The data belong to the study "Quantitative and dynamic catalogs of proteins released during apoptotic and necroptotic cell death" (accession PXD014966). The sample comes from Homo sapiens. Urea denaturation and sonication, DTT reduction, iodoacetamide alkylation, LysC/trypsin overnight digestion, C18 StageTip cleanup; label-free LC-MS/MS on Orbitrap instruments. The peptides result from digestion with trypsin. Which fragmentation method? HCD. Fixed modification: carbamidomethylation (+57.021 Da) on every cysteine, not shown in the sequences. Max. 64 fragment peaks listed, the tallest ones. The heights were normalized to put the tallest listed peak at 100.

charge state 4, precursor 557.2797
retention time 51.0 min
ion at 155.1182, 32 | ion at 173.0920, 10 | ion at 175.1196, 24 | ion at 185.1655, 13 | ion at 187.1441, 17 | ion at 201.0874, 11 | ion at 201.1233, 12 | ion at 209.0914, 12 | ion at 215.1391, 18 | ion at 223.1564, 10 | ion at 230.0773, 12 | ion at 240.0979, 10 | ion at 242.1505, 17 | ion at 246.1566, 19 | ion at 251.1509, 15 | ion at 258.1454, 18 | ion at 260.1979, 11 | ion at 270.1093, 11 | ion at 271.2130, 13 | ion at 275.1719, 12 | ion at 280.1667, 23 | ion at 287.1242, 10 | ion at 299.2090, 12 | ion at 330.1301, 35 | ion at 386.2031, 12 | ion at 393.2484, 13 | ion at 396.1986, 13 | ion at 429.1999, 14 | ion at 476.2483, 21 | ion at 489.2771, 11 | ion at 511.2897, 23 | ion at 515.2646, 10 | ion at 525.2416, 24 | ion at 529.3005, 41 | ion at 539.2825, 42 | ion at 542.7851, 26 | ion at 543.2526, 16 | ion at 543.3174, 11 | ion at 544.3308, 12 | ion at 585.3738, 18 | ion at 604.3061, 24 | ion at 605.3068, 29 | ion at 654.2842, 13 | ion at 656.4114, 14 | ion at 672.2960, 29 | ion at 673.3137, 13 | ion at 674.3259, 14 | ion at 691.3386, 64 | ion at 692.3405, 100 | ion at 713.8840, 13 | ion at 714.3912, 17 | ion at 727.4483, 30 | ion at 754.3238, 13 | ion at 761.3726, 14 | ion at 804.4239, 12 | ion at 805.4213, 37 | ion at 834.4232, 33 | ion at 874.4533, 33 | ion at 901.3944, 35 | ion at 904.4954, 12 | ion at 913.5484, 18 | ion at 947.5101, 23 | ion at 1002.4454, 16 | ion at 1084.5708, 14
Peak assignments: {"275.1719": "y2", "834.4232": "y7", "947.5101": "y8", "1084.5708": "y9", "542.7851": "y9++", "713.8840": "y13++", "543.2526": "b4", "672.2960": "b5", "258.1454": "y2-NH3", "386.2031": "y3-H2O", "396.1986": "b3-H2O", "525.2416": "b4-H2O", "654.2842": "b5-H2O", "714.3912": "y13++ iso1"}
Candidate: ERQEEQSAAIHISETLEQK
Estimated confidence: very likely
Modifications: none; Elemental formula: C92H152N28O36; Calculated mass: 2225.0924 Da; Error: -1.2 ppm; Bonds covered: 7 of 18; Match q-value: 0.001; Protein match: Band 4.1-like protein 3 (EPB41L3, Q9Y2J2); Protein positions: 925-943; Species: Homo sapiens; Order taken from the database: E1-E4, S7-I10, S13-E17, Q18-K19